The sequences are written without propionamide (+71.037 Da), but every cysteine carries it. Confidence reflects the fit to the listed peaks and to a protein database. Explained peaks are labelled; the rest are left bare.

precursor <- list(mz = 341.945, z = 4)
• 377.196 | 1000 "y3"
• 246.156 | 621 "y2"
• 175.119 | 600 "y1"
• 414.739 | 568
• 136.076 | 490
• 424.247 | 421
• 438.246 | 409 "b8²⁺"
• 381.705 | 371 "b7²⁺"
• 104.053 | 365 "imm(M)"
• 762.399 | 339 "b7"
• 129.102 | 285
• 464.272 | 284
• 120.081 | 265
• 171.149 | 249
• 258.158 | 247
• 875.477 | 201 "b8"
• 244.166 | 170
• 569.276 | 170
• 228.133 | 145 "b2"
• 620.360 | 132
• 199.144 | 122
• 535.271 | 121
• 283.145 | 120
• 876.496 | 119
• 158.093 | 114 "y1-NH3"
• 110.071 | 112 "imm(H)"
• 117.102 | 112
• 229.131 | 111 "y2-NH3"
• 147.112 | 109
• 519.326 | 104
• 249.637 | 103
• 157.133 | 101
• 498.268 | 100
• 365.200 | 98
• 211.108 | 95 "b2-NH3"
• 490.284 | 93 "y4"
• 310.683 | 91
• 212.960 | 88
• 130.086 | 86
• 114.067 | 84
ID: VQHRPSGLIMAR - 0.99
Mods: none; Elemental formula: C58H101N21O15S; Monoisotopic mass: 1363.7507 Da; Matched intensity: 49%; Backbone bonds with an ion: 6 of 11; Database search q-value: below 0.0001; Protein match: Dual specificity mitogen-activated protein kinase kinase 2 (MAP2K2, Q17QH2); Organism: Bos taurus

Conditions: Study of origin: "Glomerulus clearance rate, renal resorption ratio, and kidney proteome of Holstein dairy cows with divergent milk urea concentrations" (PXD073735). The analysed material came from Bos taurus. The digesting enzyme was trypsin. Note that the instrument was Q Exactive HF.